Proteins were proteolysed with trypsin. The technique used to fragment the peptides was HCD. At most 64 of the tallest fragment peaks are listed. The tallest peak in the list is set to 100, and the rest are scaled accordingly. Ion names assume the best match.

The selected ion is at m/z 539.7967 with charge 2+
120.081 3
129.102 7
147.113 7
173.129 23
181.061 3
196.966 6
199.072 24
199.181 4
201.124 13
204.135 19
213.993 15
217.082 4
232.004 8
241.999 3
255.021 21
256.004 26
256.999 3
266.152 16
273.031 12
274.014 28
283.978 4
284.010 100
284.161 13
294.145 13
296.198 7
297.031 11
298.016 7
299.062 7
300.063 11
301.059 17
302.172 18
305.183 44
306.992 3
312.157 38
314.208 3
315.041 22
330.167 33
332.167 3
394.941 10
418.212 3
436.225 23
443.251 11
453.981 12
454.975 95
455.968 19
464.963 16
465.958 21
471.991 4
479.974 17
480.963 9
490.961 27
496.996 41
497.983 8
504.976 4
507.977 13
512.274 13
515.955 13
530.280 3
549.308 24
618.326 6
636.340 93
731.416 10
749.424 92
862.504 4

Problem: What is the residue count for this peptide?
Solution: It has 10 residues.

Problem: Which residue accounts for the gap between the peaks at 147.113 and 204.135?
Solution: A difference of 57.022 is observed; it matches glycine (G), residue mass 57.021.

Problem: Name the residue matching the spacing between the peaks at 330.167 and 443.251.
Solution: Gap 113.084: leucine or isoleucine (L/I), residue mass 113.084.

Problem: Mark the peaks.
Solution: 129.102 is y(1)-H2O; 147.113 is y(1); 173.129 is SL-CO internal; 199.072 is b(2)-H2O; 201.124 is SL internal; 204.135 is y(2); 217.082 is b(2); 266.152 is y(5)-H2O(2+); 296.198 is SLL-H2O internal; 302.172 is a(3); 305.183 is y(3); 312.157 is b(3)-H2O; 314.208 is SLL internal; 330.167 is b(3); 332.167 is SLM internal; 418.212 is y(4)-H2O; 436.225 is y(4); 443.251 is b(4); 512.274 is b(5)-H2O; 530.280 is b(5); 549.308 is y(5); 618.326 is y(6)-H2O; 636.340 is y(6); 731.416 is y(7)-H2O; 749.424 is y(7); 862.504 is y(8)

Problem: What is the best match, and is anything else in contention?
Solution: (ac)-SSLLSLMTGK
Estimated confidence: very high

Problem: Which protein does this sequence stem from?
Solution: Rab11 family-interacting protein 1 (RAB11FIP1, Q6WKZ4), residues 434 to 443.

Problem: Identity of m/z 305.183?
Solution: The signal at m/z 305.183 corresponds to y(3), namely the last 3 residues (TGK), charge 1+.

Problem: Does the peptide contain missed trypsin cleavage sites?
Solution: Zero missed sites.

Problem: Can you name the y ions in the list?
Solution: y1, y2, y3, y4, y5, y6, y7 and y8.